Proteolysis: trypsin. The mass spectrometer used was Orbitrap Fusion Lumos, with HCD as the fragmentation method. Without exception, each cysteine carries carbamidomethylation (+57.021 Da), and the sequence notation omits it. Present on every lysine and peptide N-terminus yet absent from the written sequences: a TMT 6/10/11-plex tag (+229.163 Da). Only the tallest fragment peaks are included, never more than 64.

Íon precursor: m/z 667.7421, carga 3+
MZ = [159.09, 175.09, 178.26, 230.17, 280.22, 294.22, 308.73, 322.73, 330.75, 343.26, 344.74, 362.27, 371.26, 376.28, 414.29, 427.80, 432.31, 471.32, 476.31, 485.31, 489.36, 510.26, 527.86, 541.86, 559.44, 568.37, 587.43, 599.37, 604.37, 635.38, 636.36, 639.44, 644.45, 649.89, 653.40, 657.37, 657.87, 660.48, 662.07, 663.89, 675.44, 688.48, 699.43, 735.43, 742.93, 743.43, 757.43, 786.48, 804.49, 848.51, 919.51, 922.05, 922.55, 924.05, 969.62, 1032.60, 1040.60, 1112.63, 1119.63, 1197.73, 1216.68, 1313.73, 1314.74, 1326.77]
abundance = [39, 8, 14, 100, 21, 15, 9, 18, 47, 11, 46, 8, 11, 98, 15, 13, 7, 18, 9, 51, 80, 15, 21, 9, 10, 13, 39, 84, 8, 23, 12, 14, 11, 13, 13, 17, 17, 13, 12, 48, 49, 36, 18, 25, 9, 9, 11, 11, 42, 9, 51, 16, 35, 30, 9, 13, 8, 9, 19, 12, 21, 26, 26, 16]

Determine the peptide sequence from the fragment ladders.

The precursor ion at m/z 667.7421 carries charge 3+, so its neutral mass is 2000.204 Da.

y ladder, starting at 19.018 for water plus a proton, read from the C-terminus:
y1 376.28: +357.26 = K(+229.16)
y2 489.36: +113.08 = L/I
y3 675.44: +186.08 = W
y4 804.49: +129.05 = E
y5 919.51: +115.02 = D
y6 1032.60: +113.09 = L/I
y7 1119.63: +87.03 = S
y8 1216.68: +97.05 = P
y9 1313.73: +97.05 = P
From the final y ion to the full peptide (MH+): 687.48 = possibly K(+229.16) + T, after taking off the terminal +229.16 (order not shown)

Start at 1.007 (a proton) and follow the b series from the N-terminus:
b1 587.43: +586.42 = K(+229.16) with the terminal +229.16
b2 688.48: +101.05 = T
b? 969.62: +281.14 = a stretch of undetermined residues
b? 1197.73: +228.11 = possibly D + L/I, or E + V, or M + P (order not shown)
b? 1326.77: +129.04 = E
Gap between the last b ion and the whole peptide (MH+, less water): 656.43 = a stretch of undetermined residues

Result: KTPPSIDEWLK, 2000.191 Da (calculated). The mass differences alone cannot distinguish L from I.

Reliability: 0.99
Fragment ions: 376.28 = y1; 489.36 = y2; 675.44 = y3; 804.49 = y4; 919.51 = y5; 1032.60 = y6; 1119.63 = y7; 1216.68 = y8; 1313.73 = y9; 657.37 = y9^2+; 587.43 = b1; 294.22 = b1^2+; 688.48 = b2; 344.74 = b2^2+; 969.62 = b5; 485.31 = b5^2+; 541.86 = b6^2+; 1197.73 = b7; 599.37 = b7^2+; 1326.77 = b8; 663.89 = b8^2+; 786.48 = y4-H2O; 476.31 = b5-H2O^2+; 559.44 = a1; 660.48 = a2; 662.07 = precursor-NH3^3+; 510.26 = internal-PPSID; 159.09 = immonium W; 230.17 = cleaved tag; 657.87 = y9^2+ isotope; 1314.74 = y9 isotope